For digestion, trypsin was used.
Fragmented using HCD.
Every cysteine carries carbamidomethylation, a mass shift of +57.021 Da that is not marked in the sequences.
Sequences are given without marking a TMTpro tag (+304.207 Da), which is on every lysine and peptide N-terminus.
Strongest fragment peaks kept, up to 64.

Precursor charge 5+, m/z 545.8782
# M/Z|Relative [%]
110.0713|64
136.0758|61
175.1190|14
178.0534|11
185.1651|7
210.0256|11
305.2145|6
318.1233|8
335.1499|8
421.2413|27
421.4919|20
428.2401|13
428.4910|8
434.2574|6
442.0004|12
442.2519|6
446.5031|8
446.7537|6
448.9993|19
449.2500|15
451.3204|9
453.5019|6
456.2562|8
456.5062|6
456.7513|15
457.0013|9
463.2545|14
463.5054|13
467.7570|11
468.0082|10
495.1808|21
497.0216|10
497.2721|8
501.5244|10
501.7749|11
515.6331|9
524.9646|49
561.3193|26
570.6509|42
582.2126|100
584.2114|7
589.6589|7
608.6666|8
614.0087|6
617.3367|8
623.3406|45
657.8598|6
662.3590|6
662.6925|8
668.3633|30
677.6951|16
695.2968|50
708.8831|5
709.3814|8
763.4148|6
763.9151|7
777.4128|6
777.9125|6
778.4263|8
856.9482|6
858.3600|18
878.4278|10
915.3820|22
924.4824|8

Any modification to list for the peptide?
No, none to report.

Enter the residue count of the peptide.
Residue count: 21.

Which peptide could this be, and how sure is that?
{"EGNVRVSRELAGHTGYLSCCR": "confident"}

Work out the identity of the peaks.
582.2126 y4+
110.0713 imm. H
136.0758 imm. Y
695.2968 y5+
524.9646 b12+++
623.3406 b15+++
570.6509 b13+++
915.3820 y7+
495.1808 y3+
858.3600 y6+
677.6951 b16+++
175.1190 y1+
778.4263 b12-NH3++
318.1233 y2-NH3+
335.1499 y2+
305.2145 whole tag
434.2574 b1+
657.8598 b9-NH3++

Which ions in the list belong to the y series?
y1, y2, y3, y4, y5, y6 and y7.